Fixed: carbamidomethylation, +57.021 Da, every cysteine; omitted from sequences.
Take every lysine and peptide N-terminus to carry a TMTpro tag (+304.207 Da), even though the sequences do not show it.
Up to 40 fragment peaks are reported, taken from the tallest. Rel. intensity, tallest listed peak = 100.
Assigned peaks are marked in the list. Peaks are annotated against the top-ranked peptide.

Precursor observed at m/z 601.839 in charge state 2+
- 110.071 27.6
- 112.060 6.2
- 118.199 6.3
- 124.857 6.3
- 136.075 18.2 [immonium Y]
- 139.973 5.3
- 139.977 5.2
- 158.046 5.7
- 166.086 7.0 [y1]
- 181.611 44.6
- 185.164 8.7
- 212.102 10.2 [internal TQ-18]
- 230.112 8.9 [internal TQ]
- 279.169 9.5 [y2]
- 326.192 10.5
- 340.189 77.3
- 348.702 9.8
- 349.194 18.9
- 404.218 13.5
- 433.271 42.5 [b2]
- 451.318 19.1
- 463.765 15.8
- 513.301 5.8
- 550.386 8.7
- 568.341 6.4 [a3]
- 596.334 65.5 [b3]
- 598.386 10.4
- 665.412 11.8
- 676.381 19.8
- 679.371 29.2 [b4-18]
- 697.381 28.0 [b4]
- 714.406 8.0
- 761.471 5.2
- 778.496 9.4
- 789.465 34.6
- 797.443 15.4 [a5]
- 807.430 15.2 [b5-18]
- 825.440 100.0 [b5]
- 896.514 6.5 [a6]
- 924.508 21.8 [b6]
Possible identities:
* GAYTQVIF (0.99)
Monoisotopic mass: 1201.6668 Da; Backbone bonds with an ion: 6 of 7; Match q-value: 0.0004; Species: Homo sapiens; Cleavage: one end was not made by the enzyme; Order not shown by the fragments: G1-A2

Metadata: Species of origin: Homo sapiens. Digestion protease: trypsin. MS2 spectra: HCD, acquired on Orbitrap Eclipse.